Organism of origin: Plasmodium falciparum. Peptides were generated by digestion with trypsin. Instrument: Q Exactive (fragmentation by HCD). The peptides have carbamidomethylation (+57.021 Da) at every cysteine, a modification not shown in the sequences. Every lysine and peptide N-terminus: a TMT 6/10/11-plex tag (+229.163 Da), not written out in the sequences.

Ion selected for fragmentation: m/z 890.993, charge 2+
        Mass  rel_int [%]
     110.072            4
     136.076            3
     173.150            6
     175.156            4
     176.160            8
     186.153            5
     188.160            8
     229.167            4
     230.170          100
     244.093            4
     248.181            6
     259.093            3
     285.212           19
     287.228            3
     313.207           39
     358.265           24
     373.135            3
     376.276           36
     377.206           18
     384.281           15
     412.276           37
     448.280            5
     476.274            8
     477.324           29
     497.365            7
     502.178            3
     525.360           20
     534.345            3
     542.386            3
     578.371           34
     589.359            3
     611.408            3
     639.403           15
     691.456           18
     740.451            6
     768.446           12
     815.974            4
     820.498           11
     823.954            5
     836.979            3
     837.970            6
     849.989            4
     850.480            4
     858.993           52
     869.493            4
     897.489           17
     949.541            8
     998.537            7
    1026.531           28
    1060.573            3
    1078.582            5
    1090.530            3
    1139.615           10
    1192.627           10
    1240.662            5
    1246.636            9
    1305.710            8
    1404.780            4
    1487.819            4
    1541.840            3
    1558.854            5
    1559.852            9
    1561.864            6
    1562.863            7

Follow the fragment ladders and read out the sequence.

The precursor, m/z 890.993 with charge state 2+, has neutral mass 1779.971 Da.

We read the y series from the C-terminus, starting from water plus a proton (19.018):
y1 376.276: +357.258 = K(+229.16)
y2 477.324: +101.048 = T
y3 578.371: +101.047 = T
y4 691.456: +113.085 = L/I
y5 820.498: +129.042 = E
y6 949.541: +129.043 = E
y7 1078.582: +129.041 = E
y8 1192.627: +114.045 = N
y9 1305.710: +113.083 = L/I
y10 1404.780: +99.070 = V
Whole peptide (MH+) minus the last y ion: 376.20 = M(+15.99) with the terminal +229.16

The b-ion series, read from the N-terminus, with a start of 1.007 (one proton):
b1 377.206: +376.199 = M(+15.99) with the terminal +229.16
b2 476.274: +99.068 = V
b3 589.359: +113.085 = L/I
b? 1090.530: +501.171 = a stretch of undetermined residues

The sequence assigned to this spectrum is M[Oxidation]VLNEEEITTK, and its computed mass is 1779.969 Da. Telling L from I takes more than these masses.

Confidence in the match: 99%
Assignments:
tag ion	230.17
y1-H2O	358.27
internal-NEE	373.14
y1	376.28
b1	377.21
b2-CH4SO	412.28
a2	448.28
b2	476.27
y2	477.32
internal-NEEE	502.18
b3-CH4SO	525.36
y3	578.37
b3	589.36
b4-CH4SO	639.40
y4	691.46
b5-CH4SO	768.45
y5	820.50
precursor-CH4SO++	858.99
b6-CH4SO	897.49
y6	949.54
b7-CH4SO	1026.53
y7-H2O	1060.57
y7	1078.58
b7	1090.53
b8-CH4SO	1139.62
y8	1192.63
b9-CH4SO	1240.66
y9	1305.71
y10	1404.78